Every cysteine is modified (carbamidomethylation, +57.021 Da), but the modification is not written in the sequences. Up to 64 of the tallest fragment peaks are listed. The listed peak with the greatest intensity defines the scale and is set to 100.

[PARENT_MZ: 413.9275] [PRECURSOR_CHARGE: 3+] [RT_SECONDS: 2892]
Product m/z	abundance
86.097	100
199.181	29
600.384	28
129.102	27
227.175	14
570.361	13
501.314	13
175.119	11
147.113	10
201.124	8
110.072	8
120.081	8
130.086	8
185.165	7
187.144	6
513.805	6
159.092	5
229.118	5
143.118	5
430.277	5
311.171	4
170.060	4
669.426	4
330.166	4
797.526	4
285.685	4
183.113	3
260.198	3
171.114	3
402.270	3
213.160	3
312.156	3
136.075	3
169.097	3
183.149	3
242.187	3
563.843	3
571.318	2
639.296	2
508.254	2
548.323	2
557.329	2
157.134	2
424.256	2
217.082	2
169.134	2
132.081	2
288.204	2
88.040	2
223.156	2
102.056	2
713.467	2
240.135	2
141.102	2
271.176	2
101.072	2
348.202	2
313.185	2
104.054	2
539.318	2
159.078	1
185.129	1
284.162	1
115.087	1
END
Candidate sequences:
1. IDTIKVPAAALK, probability 99%
PTMs: none
Precursor error: +0.7 ppm
Backbone bonds with an ion: 9 of 11
Protein match: Recombination-associated protein RdgC (MXAN_3131, Q1D7N9)
Peak assignments: 86.097 is immonium L/I, 88.040 is immonium D, 129.102 is y_1-H2O, 130.086 is y_1-NH3, 141.102 is internal-PA-CO, 147.113 is y_1, 157.134 is internal-AL-CO, 169.097 is internal-PA, 185.129 is internal-AL, 201.124 is a_2, 217.082 is internal-DT, 229.118 is b_2, 240.135 is internal-PAA, 242.187 is y_2-H2O, 260.198 is y_2, 285.685 is y_6(2+), 311.171 is internal-PAAA, 312.156 is b_3-H2O, 330.166 is b_3, 402.270 is y_4, 424.256 is internal-PAAAL, 563.843 is y_11(2+), 570.361 is y_6, 669.426 is y_7, 797.526 is y_8

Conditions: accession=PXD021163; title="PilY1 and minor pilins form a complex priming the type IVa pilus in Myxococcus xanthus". Organism(s): Myxococcus xanthus DK 1622. The sample: strain: DK1622 derivative. Protein cleavage by trypsin. The experiment used Q Exactive as its mass spectrometer.